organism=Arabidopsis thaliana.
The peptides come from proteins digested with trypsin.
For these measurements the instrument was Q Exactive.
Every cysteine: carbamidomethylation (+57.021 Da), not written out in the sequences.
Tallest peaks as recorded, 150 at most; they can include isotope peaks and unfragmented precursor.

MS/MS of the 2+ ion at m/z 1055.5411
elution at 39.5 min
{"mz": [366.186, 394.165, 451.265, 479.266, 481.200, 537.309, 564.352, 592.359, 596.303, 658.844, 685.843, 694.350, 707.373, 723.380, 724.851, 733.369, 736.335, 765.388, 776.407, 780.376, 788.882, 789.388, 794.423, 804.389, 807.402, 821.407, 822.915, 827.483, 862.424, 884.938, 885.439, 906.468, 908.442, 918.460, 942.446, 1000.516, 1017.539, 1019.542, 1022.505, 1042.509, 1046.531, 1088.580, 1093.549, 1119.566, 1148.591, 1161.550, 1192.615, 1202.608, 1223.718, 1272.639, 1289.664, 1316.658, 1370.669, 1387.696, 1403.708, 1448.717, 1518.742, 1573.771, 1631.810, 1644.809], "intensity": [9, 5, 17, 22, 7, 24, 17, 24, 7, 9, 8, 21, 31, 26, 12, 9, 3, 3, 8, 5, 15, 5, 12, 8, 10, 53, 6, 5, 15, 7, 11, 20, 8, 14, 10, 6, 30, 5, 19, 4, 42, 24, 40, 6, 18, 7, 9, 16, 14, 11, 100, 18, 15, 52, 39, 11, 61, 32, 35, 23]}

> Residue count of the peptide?
Peptide length = 19 residues.

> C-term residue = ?
K, lysine.

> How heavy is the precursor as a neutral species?
Applying (m/z − 1.00728) × 2 yields 2109.068 Da.

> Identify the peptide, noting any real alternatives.
LLDHLDNPVANNAWAFATK
How sure: secure

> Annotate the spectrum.
y12 (1289.664), y14 (1518.742), b7 (821.407), b13 (1387.696), precursor-H2O²⁺ (1046.531), y10 (1093.549), y13 (1403.708), y15 (1631.810), b14 (1573.771), b6 (707.373), b9 (1017.539), y6 (723.380), y5 (537.309), b10 (1088.580), b15 (1644.809), b4 (479.266), b13²⁺ (694.350), y9 (1022.505), b12 (1316.658), a4 (451.265), b11 (1202.608), b13-NH3 (1370.669), b8 (918.460), y7 (794.423), y16²⁺+i (885.439), y12-NH3 (1272.639), y15-H2O²⁺ (807.402), y17²⁺ (942.446), y11 (1192.615), b12²⁺ (658.844), b7-NH3 (804.389), b13-NH3²⁺ (685.843), y7-H2O (776.407), y16²⁺ (884.938), b15²⁺ (822.915), b9-NH3 (1000.516)

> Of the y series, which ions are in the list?
y5, y6, y7, y9, y10, y11, y12, y13, y14, y15, y16 and y17.

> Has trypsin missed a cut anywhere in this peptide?
The peptide contains none.

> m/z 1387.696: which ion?
The peak at m/z 1387.696 is b13: the first 13 residues (LLDHLDNPVANNA), charge 1+.

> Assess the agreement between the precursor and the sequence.
The calculated m/z comes out at 1055.5394, for an error of +1.6 ppm.